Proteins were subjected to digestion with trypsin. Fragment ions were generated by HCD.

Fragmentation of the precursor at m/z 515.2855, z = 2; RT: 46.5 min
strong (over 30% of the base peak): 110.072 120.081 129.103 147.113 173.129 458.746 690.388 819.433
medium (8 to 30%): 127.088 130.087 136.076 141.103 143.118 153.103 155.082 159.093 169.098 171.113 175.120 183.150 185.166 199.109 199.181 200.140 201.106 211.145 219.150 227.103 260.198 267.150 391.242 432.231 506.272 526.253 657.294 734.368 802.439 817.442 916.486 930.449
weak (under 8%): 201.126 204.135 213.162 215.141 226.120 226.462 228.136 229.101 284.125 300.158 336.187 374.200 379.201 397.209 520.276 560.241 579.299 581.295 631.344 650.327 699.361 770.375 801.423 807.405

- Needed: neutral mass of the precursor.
  It comes to 1028.556 Da, via (m/z − 1.00728) × 2.

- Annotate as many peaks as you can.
  - 147.113: y1
- 260.198: y2
- 391.242: y3
- 520.276: y4
- 690.388: y6
- 819.433: y7
- 916.486: y8
- 458.746: y8++
- 211.145: b2
- 397.209: b4
- 770.375: b7
- 129.103: y1-H2O
- 130.087: y1-NH3
- 801.423: y7-H2O
- 379.201: b4-H2O
- 183.150: a2
- 284.125: internal PEG
- 300.158: internal EGL
- 526.253: internal PEGLE
- 657.294: internal PEGLEM

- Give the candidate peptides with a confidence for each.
  LPEGLEMLK
Match probability: 99%

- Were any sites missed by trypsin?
  Missed cleavages: none.

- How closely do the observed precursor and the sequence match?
  Calculation gives m/z 515.2861, hence an error of -1.1 ppm.

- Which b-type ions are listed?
  b2, b4 and b7.